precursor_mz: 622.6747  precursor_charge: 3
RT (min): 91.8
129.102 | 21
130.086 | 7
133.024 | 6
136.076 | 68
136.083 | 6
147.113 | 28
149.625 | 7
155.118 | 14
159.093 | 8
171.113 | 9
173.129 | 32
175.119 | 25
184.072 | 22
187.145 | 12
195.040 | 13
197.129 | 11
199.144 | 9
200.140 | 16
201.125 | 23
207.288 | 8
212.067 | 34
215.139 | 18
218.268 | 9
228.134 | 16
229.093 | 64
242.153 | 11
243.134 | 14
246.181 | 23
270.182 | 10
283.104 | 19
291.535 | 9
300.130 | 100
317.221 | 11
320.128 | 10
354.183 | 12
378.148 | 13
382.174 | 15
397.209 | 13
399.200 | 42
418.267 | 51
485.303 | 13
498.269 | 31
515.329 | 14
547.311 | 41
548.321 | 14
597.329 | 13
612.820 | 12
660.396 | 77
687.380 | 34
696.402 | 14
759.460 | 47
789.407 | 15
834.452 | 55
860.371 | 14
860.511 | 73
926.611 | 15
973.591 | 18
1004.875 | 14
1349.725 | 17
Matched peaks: y1-H2O = 129.102 | y1-NH3 = 130.086 | immonium Y = 136.076 | y1 = 147.113 | internal AV = 171.113 | internal TL-CO = 187.145 | internal TL-H2O = 197.129 | internal VV = 199.144 | y4-NH3^2 = 201.125 | b2-NH3 = 212.067 | internal TL = 215.139 | b2 = 229.093 | internal LE = 243.134 | y2 = 246.181 | internal AVV = 270.182 | b3-NH3 = 283.104 | b3 = 300.130 | y3 = 317.221 | b4-NH3 = 382.174 | b4 = 399.200 | y4 = 418.267 | b5 = 498.269 | y5 = 547.311 | y6 = 660.396 | y7 = 759.460 | y8 = 860.511 | y9 = 973.591
Best hit: NNAVVMYTLTVLETAVK
Reliability: 99%
Alternative assignments: none in contention
Modified residues: none | Calculated mass: 1864.9968 Da | Precursor mass error: +2.9 ppm | Intensity explained: 64% | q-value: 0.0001 | Precursor neutral mass: 1865.002 Da | Residues the ladder does not order: M6-T8

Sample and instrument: The proteins were cleaved with trypsin. Ions fragmented via HCD.